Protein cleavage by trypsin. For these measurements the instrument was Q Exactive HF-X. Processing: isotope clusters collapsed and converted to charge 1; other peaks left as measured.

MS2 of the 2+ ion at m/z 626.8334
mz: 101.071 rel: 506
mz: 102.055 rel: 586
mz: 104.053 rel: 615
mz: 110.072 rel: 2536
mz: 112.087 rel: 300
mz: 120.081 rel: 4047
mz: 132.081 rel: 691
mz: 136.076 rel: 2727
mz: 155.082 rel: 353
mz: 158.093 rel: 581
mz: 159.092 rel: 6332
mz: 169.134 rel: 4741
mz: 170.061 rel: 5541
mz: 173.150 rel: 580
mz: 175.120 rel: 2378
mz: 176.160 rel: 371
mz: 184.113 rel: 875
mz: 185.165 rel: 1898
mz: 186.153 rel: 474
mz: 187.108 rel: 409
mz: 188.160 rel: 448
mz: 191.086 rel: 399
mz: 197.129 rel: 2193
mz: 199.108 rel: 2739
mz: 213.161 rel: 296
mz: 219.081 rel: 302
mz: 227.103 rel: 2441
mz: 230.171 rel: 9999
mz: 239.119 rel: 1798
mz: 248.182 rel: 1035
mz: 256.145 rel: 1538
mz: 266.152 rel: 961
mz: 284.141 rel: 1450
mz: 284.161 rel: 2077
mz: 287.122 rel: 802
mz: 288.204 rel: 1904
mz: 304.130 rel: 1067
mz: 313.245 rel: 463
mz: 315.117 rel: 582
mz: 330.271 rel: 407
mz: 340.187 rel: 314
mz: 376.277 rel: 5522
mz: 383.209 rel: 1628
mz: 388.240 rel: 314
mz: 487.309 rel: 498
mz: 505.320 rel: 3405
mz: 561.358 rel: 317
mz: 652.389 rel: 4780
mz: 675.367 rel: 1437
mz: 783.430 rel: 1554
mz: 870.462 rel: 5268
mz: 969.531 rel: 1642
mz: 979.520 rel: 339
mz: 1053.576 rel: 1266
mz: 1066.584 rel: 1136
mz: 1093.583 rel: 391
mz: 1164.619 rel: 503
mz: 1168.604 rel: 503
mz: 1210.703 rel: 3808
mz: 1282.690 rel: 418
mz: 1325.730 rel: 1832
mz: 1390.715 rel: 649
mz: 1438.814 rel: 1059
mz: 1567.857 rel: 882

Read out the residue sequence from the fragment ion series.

Given a precursor m/z of 626.8334 and a charge of 2+, the neutral mass equals 1251.652 Da.

The y ions, taken from the C-terminus, build up from water plus a proton (19.018):
y1 376.277: +357.259 = K(+229.16)
y2 505.320: +129.043 = E
y3 652.389: +147.069 = F
y4 783.430: +131.041 = M
y5 870.462: +87.032 = S
y6 969.531: +99.069 = V
y7 1066.584: +97.053 = P
What is left from the last y ion to MH+: 186.08 = W

b series, read from the N-terminus, beginning at a proton (1.007):
b2 284.141: +283.134 = a mass that would fit P + W
b3 383.209: +99.068 = V

The peptide WPVSMFEK[+229.1629] is the match, with a theoretical mass of 1251.652 Da.

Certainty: 99%
Ion assignments:
ion	m/z
y1	376.277
y2	505.320
y3	652.389
y4	783.430
y5	870.462
y6	969.531
y7	1066.584
b2	284.141
b3	383.209
y2-18	487.309
a2	256.145
int PVS-18	266.152
int PVS	284.161
imm(E)	102.055
imm(M)	104.053
imm(F)	120.081
imm(W)	159.092
tag ion	230.171